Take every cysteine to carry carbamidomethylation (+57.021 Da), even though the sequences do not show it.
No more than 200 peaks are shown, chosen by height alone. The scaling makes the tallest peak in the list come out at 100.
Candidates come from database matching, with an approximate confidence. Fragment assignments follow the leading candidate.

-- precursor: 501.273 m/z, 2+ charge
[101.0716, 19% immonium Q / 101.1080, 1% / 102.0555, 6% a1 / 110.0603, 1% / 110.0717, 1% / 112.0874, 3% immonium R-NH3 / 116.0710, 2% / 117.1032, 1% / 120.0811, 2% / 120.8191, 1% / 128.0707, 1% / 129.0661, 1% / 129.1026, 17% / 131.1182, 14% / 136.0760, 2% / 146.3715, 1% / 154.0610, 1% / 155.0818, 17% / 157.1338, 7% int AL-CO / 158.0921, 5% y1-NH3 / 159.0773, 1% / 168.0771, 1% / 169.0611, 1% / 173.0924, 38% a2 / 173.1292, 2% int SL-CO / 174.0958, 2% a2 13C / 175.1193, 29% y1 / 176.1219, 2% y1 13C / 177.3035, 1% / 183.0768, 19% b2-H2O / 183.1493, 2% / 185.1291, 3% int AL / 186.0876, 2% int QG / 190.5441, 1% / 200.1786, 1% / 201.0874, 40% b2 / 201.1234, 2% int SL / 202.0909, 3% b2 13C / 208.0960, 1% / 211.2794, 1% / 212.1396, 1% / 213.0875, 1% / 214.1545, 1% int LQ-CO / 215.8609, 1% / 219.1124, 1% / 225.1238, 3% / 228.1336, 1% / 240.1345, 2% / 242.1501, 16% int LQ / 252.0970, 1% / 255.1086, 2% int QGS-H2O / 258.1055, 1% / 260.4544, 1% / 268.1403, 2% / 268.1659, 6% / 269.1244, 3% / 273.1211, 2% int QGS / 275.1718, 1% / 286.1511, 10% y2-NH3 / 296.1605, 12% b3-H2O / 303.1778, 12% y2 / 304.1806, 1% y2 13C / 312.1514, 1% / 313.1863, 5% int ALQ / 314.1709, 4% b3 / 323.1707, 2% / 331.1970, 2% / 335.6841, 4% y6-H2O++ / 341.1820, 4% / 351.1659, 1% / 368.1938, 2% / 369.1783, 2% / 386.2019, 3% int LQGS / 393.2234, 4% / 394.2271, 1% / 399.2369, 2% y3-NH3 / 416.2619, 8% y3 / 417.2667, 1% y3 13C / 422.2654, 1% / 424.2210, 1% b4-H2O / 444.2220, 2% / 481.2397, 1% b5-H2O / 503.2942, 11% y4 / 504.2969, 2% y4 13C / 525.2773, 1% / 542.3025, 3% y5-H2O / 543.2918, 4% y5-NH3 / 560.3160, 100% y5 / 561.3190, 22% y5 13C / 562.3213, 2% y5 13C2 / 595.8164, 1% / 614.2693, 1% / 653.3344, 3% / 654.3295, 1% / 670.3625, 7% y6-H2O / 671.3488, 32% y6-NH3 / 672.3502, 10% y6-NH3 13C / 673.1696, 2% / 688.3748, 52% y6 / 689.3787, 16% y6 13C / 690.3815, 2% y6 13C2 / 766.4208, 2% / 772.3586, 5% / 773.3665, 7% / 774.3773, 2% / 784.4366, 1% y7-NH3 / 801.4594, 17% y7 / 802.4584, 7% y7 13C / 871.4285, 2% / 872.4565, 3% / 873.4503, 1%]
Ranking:
#1 EALQGSLQR (secure)
Modified residues: none; Elemental formula: C41H72N14O15; Theoretical neutral mass: 1000.5302 Da; Backbone bonds with an ion: 7 of 8; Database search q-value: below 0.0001; Protein: Beta sliding clamp (dnaN, A0ABR4RHB0); Location: 265-273; Taxon: Bordetella bronchiseptica; Neutral mass: 1000.531 Da; Residues whose order the peaks leave open: E1-A2

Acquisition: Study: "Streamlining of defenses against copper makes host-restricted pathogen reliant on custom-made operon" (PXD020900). Species: Bordetella bronchiseptica. Experimental condition: material: cells; medium: Stainer-Scholte medium. The enzyme used for digestion was trypsin. Tandem mass spectra were obtained on Q Exactive.